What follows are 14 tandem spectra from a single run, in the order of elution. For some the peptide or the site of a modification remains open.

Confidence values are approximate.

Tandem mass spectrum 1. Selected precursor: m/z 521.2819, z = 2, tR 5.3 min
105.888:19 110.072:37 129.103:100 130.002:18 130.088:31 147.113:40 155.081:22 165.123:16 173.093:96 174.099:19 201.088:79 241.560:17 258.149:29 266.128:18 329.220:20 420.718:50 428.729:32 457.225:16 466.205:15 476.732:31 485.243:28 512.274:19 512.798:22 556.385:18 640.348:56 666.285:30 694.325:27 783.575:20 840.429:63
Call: unassigned

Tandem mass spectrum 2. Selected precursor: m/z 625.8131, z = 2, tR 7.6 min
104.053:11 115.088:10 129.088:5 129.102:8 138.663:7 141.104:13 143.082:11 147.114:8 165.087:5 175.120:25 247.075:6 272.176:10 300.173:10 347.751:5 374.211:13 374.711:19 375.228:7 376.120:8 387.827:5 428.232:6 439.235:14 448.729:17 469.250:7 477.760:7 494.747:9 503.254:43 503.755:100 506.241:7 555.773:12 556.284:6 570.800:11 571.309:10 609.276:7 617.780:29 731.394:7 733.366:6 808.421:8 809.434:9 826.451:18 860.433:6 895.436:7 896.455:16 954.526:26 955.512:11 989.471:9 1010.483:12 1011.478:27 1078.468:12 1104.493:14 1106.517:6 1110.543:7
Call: no confident match

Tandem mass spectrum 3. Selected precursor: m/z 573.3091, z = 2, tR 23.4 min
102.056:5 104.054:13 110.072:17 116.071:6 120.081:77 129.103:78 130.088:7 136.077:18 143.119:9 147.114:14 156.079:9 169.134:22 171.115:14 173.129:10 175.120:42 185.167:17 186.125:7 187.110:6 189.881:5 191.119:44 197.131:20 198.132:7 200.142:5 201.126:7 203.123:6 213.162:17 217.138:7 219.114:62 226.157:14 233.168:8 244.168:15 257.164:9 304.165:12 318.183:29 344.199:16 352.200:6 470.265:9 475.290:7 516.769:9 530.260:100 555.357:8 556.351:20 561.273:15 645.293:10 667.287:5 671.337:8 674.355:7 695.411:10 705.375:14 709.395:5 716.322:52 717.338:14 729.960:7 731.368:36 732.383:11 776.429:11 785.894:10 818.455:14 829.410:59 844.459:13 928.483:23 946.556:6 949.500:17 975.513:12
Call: AVMLGLGEAER
Chance of being right: 90%
Lower-ranked matches: nothing close
Mods: none
Source protein: 4-hydroxybenzoate decarboxylase subunit C (DEACI_2493, A0A8S0WPC2)
Taxon: Acididesulfobacillus acetoxydans
Peak labels: imm. E 102.056; imm. M 104.054; a2 143.119; b2 171.115; y1 175.120; y2 304.165; y5 561.273; y6 674.355; y7 731.368; y8 844.459; y9 975.513

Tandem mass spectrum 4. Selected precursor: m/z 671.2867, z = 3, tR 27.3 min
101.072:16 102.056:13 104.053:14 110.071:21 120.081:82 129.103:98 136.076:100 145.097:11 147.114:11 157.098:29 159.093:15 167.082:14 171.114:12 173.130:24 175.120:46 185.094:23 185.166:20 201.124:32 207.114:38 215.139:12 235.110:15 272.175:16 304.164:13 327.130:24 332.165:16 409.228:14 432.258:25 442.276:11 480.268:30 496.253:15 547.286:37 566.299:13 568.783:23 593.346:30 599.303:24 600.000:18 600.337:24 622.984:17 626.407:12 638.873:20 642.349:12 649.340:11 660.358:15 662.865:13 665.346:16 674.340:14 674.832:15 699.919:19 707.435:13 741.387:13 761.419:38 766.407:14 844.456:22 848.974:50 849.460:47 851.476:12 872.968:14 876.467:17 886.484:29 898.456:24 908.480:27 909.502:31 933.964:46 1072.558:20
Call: none found

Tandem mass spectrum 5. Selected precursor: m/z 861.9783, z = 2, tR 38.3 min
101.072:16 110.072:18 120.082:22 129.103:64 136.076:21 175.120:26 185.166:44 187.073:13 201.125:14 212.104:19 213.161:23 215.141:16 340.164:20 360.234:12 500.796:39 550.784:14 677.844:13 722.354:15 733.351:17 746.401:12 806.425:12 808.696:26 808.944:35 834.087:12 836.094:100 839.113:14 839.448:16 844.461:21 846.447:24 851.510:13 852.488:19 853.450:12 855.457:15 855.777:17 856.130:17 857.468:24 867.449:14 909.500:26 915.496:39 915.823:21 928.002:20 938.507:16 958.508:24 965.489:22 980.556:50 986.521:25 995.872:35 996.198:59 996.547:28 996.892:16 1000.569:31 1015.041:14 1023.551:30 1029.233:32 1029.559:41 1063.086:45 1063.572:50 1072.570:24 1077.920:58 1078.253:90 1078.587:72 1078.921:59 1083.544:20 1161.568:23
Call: unassigned

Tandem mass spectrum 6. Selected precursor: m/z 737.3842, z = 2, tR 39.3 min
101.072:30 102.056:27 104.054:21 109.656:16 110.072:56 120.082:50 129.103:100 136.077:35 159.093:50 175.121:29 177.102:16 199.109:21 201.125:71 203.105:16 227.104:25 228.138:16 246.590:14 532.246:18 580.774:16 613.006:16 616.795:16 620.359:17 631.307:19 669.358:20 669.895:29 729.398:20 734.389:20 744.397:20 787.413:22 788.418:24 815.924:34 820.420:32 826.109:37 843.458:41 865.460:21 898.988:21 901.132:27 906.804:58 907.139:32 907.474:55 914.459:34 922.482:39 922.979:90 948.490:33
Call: not identified

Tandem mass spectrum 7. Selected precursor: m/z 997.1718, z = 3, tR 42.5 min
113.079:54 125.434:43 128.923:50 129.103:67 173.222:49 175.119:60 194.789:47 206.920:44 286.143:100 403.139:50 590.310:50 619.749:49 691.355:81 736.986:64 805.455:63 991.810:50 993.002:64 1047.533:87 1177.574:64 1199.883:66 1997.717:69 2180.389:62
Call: unassigned

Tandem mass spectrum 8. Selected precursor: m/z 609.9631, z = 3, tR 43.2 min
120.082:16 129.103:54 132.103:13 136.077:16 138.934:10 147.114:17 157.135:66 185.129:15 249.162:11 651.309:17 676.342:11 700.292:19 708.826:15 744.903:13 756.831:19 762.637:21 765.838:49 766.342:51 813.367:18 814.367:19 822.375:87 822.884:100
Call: none found

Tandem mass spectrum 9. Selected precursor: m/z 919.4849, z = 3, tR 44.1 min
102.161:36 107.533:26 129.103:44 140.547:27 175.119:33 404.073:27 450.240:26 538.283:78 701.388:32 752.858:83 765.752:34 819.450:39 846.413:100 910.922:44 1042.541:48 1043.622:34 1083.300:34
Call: not identified

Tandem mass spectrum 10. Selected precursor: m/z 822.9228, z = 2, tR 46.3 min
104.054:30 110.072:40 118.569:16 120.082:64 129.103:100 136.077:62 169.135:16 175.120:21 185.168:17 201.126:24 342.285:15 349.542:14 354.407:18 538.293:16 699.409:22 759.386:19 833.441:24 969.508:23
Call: no confident match

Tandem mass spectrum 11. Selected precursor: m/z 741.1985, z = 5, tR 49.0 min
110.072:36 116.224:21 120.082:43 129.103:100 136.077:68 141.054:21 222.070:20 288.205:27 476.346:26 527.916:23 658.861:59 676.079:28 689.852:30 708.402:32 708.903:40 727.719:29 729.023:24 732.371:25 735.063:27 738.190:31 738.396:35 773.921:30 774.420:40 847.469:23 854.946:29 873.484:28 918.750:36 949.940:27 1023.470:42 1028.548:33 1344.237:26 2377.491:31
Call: none found

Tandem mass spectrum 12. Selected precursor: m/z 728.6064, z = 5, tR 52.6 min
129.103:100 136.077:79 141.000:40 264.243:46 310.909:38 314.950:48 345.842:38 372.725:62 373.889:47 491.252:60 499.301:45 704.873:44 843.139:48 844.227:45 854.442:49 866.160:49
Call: unidentified

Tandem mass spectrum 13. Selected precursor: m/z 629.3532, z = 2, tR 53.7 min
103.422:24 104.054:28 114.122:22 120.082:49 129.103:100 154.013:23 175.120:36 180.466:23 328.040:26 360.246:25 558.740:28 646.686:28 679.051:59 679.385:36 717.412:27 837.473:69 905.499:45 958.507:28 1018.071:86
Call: no confident match

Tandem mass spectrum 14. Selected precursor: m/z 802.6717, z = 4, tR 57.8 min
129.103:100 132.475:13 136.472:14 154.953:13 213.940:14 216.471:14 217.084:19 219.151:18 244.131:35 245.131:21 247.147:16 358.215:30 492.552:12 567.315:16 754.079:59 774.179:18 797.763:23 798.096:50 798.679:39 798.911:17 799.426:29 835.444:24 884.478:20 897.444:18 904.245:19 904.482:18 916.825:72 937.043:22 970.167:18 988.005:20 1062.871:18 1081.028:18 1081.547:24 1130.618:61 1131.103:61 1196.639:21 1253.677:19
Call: none found

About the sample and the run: The sample originates from Acididesulfobacillus acetoxydans. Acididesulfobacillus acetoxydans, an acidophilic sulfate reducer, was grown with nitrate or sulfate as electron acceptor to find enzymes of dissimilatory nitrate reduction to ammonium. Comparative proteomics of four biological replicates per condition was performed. For digestion, trypsin was used. Fragmentation was carried out by HCD, with Orbitrap Exploris 480 as the instrument.